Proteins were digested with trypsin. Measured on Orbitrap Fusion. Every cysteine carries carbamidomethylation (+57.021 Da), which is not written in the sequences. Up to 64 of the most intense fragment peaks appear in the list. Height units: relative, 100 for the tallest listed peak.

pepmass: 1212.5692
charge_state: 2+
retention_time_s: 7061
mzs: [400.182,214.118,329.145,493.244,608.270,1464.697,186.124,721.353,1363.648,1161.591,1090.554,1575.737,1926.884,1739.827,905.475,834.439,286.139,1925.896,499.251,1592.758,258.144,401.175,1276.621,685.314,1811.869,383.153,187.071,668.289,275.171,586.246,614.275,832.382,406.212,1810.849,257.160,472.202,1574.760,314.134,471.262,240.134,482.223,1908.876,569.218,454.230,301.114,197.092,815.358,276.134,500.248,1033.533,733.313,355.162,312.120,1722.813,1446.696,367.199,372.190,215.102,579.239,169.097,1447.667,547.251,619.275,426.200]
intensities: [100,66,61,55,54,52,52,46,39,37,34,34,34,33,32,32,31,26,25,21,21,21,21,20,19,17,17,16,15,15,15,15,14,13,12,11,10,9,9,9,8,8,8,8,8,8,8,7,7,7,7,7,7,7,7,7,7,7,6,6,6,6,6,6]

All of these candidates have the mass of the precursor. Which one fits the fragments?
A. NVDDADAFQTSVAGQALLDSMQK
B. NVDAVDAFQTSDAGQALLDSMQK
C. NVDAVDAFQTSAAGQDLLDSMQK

(B)

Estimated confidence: 0.99
Annotated peaks: 400.182 b4, 214.118 b2, 329.145 b3, 493.244 y4, 608.270 y5, 1464.697 y14, 186.124 a2, 721.353 y6, 1363.648 y13, 1161.591 y11, 1090.554 y10, 1575.737 y15-NH3, 1926.884 y18 M+1, 1739.827 y16, 905.475 y8, 834.439 y7, 286.139 internal VDA, 1925.896 y18, 499.251 b5, 1592.758 y15, 258.144 y2-NH3, 1276.621 y12, 685.314 b7, 383.153 b4-NH3, 187.071 internal DA, 668.289 b7-NH3, 275.171 y2, 614.275 b6, 832.382 b8, 406.212 y3, 1810.849 y17, 257.160 y2-H2O, 1574.760 y15-H2O, 482.223 b5-NH3, 1908.876 y18-NH3, 197.092 b2-NH3, 815.358 b8-NH3, 276.134 internal FQ, 1033.533 y9, 312.120 b3-NH3, 1722.813 y16-NH3, 1446.696 y14-H2O, 372.190 a4, 215.102 internal VD, 1447.667 y14-NH3